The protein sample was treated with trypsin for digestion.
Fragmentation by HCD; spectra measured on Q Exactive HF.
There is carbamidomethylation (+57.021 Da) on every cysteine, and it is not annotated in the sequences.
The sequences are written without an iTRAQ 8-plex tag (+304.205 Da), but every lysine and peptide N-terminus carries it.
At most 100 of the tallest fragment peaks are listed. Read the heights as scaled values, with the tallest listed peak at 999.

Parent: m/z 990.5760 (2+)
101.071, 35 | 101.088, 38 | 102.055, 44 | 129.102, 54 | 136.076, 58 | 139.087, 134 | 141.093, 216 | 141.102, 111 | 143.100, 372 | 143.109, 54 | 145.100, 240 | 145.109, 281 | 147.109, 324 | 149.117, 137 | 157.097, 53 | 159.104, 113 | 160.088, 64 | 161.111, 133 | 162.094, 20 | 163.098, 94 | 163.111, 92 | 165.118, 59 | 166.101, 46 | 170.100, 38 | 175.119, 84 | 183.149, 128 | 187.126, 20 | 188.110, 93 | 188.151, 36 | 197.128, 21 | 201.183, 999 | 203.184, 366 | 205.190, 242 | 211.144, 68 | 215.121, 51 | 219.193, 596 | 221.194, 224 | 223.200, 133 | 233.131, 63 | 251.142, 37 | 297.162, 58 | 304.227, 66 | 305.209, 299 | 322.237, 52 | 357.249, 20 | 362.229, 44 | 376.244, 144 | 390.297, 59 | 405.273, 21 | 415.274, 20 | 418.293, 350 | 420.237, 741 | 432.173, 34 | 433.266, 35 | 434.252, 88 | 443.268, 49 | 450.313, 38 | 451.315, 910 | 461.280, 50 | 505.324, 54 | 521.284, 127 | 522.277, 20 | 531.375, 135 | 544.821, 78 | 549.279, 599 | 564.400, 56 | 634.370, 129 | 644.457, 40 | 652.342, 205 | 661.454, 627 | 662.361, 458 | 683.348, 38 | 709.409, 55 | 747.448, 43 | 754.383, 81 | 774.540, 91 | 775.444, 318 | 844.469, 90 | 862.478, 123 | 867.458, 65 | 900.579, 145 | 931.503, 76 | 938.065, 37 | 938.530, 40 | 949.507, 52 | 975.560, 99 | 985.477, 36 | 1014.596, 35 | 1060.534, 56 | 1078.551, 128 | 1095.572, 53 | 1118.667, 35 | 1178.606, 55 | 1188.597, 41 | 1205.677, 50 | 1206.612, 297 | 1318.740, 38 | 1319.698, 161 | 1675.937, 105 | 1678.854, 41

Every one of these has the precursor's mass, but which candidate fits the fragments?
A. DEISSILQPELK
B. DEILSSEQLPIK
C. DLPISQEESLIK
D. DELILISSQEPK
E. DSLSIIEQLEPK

Which one? B, DEILSSEQLPIK.

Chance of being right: 99%
Explained peaks:
451.315,y1
564.400,y2
661.454,y3
774.540,y4
1118.667,y7
420.237,b1
549.279,b2
662.361,b3
775.444,b4
862.478,b5
949.507,b6
1078.551,b7
1206.612,b8
1319.698,b9
1014.596,y6-NH3
844.469,b5-H2O
931.503,b6-H2O
1060.534,b7-H2O
1188.597,b8-H2O
521.284,a2
634.370,a3
747.448,a4
432.173,int SSEQ
101.071,Imm-Q
102.055,Imm-E
305.209,whole tag